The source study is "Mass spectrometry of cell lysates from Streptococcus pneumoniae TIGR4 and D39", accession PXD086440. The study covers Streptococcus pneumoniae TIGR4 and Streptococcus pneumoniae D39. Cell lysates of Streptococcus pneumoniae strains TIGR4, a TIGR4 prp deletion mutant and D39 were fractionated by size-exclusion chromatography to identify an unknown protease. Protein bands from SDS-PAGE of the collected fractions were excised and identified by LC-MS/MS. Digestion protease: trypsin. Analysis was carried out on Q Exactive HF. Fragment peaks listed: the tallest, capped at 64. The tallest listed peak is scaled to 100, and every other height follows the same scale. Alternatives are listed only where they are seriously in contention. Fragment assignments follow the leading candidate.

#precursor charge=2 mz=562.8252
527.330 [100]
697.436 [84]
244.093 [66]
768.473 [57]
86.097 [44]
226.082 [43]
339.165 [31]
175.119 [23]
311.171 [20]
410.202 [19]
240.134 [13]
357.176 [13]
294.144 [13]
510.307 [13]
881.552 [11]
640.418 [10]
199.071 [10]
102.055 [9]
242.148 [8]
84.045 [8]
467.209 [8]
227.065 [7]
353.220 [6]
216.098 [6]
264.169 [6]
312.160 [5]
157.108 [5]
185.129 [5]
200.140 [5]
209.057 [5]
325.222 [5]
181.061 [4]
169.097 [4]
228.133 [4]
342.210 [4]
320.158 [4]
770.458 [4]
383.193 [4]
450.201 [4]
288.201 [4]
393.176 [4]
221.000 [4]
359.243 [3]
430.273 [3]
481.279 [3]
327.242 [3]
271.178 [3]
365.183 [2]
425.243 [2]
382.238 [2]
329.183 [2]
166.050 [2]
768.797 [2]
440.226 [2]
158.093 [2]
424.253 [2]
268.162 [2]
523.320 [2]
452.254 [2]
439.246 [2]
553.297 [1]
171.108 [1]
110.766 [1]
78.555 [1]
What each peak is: 175.12 = y1, 288.20 = y2, 359.24 = y3, 430.27 = y4, 527.33 = y5, 264.17 = y5++, 640.42 = y6, 697.44 = y7, 768.47 = y8, 881.55 = y9, 244.09 = b2, 357.18 = b3, 157.11 = y1-H2O, 158.09 = y1-NH3, 271.18 = y2-NH3, 342.21 = y3-NH3, 510.31 = y5-NH3, 226.08 = b2-H2O, 227.07 = b2-NH3, 339.17 = b3-H2O, 410.20 = b4-H2O, 102.06 = a1, 216.10 = a2, 329.18 = a3, 169.10 = int. PA, 185.13 = int. LA, 200.14 = int. NL-CO, 228.13 = int. NL, 240.13 = int. PAA, 242.15 = int. LAG, 353.22 = int. LPAA, 84.05 = imm. E-H2O, 86.10 = imm. L/I
Possible identities:
* ENLAGLPAAIR, secure, 99%
Chemical formula: C49H85N15O15; Monoisotopic mass: 1123.6350 Da; Matched intensity: 83%; Bonds covered: 9 of 10; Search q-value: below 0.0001; Protein match: Aminopeptidase (pepN, A0A0H2ZN13); Residues: 665-675; Residues the ladder does not order: E1-N2